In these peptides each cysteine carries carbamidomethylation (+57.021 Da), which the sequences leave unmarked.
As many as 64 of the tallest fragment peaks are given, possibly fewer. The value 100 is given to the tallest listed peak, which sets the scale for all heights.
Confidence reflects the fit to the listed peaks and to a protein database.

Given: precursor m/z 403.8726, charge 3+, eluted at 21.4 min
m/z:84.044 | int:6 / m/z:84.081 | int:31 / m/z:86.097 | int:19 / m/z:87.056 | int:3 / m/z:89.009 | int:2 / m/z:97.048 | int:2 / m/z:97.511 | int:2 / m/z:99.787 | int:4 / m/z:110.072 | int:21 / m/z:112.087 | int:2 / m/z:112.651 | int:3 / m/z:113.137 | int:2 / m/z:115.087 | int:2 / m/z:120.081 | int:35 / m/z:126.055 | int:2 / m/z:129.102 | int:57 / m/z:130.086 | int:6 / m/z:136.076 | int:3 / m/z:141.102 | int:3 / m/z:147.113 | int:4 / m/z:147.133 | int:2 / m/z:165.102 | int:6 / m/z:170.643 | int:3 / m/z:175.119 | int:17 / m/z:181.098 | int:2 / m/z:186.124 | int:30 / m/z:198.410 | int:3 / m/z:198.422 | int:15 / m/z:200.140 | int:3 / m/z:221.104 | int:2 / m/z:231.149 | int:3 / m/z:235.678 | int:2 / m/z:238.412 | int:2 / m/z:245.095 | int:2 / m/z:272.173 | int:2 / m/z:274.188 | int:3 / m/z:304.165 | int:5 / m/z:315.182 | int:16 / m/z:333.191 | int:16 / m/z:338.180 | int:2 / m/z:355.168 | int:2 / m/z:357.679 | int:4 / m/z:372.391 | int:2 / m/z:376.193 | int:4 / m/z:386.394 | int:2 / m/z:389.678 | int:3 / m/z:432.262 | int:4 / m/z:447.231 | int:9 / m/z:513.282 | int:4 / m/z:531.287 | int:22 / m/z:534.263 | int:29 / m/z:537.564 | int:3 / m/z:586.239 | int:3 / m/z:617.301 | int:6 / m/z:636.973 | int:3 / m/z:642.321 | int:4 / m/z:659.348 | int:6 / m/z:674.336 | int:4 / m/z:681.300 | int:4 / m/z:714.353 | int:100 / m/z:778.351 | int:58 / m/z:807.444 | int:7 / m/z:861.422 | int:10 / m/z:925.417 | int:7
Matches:
#1 VGKFPM(+15.99)SANSR (99%)
PTMs: oxidation on M6
Formula: C51H84N16O16S
Bonds covered: 7 of 10
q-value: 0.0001
Protein: Dihydrolipoyl dehydrogenase (G4VCN8)
Measured neutral mass: 1208.596 Da
Fragment matches:
714.353,y7-CH4SO
778.351,y7
129.102,a2
120.081,imm. F
84.081,imm. K-NH3
534.263,y5
175.119,y1
333.191,GKF internal
861.422,y8-CH4SO
447.231,y4
925.417,y8
617.301,y6-CH4SO
376.193,y3
432.262,b4
681.300,y6
357.679,y7-CH4SO 2+
87.056,imm. N
389.678,y7 2+
112.087,imm. R-NH3

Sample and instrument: Source species: Schistosoma mansoni. Proteolytic enzyme: trypsin.